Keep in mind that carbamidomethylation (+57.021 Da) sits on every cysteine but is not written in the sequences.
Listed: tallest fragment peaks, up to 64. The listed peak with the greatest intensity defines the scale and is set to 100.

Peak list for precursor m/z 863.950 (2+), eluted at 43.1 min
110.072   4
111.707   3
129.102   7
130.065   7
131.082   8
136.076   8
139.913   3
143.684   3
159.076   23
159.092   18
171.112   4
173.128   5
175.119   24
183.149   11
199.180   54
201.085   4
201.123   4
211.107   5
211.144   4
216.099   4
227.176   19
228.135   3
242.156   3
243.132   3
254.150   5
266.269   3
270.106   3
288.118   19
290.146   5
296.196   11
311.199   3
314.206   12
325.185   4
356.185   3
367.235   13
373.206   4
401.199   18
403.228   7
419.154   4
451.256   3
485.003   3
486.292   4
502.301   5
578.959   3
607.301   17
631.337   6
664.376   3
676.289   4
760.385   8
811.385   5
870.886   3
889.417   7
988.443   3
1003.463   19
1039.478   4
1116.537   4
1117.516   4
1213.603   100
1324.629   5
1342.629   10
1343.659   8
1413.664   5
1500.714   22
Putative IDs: {"LISAEPINEEEVLDR": "low", "LISAEPLNEEEVLDR": "low"}
Leucine and isoleucine cannot be told apart here.
Precursor neutral mass: 1725.885 Da
Labelled peaks, assuming the first: 175.119 [y1], 290.146 [y2], 403.228 [y3], 502.301 [y4], 631.337 [y5], 760.385 [y6], 889.417 [y7], 1003.463 [y8], 1116.537 [y9], 1213.603 [y10], 607.301 [y10^2], 1342.629 [y11], 1413.664 [y12], 1500.714 [y13], 227.176 [b2], 314.206 [b3], 1324.629 [y11-H2O], 296.196 [b3-H2O], 367.235 [b4-H2O], 199.180 [a2], 131.082 [SA-CO internal], 159.076 [SA internal], 173.128 [IS-CO internal], 183.149 [PI-CO internal], 201.085 [AE internal], 201.123 [IS internal], 211.144 [PI internal], 228.135 [IN internal], 270.106 [SAE-H2O internal], 288.118 [SAE internal], 325.185 [PIN internal], 401.199 [ISAE internal]

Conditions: Digestion: trypsin. Instrument: Q Exactive; fragmentation: HCD.